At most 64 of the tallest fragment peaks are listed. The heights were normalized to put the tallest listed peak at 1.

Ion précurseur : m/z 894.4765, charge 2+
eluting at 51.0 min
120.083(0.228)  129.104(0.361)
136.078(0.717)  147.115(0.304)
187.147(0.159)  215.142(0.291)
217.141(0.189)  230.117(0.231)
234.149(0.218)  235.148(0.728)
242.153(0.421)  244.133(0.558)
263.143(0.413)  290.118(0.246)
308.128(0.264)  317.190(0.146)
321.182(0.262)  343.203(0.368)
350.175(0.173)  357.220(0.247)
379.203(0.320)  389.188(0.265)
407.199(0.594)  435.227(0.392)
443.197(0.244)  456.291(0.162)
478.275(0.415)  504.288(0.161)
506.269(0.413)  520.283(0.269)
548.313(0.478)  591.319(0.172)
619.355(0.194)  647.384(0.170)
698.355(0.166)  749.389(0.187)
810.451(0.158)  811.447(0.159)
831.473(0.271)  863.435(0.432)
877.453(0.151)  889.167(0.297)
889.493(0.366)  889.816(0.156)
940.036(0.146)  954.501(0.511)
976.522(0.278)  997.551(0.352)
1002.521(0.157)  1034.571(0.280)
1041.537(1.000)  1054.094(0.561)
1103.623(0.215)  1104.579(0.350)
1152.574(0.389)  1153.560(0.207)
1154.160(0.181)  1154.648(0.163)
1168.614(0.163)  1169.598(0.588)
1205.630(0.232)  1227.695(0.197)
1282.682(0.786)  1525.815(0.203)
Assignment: VYSGVLQSGSYVLNSSK
Match probability: 99%
Precursor mass error: +15.8 ppm
Matched intensity: 59%
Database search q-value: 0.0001
Protein match: Elongation factor G (fusA, A0A1D2JVD7)
Residues: 328-344
Protein's organism: Brochothrix thermosphacta
Measured neutral mass: 1786.938 Da
Residues whose order the peaks leave open: V1-Y2, G9-S10
What each peak is: [(129.104, "y(1)-H2O"), (136.078, "imm. Y"), (147.115, "y(1)"), (234.149, "y(2)"), (235.148, "a(2)"), (242.153, "internal LQ"), (244.133, "internal SGV"), (263.143, "b(2)"), (290.118, "internal YSG-H2O"), (308.128, "internal YSG"), (321.182, "y(3)"), (350.175, "b(3)"), (357.220, "internal SGVL"), (379.203, "a(4)"), (389.188, "b(4)-H2O"), (407.199, "b(4)"), (435.227, "y(4)"), (478.275, "a(5)"), (506.269, "b(5)"), (548.313, "y(5)"), (619.355, "b(6)"), (647.384, "y(6)"), (810.451, "y(7)"), (954.501, "y(9)"), (1041.537, "y(10)"), (1152.574, "y(11)-NH3"), (1169.598, "y(11)"), (1282.682, "y(12)"), (1525.815, "y(15)")]

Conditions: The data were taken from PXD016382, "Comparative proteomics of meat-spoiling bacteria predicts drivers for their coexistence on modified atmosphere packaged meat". Sample conditions: material: bacterial cells; medium: meat simulation medium; time: exponential growth phase. enzyme=trypsin. The peptide ions were fragmented by HCD; the mass spectrometer was Q Exactive HF-X.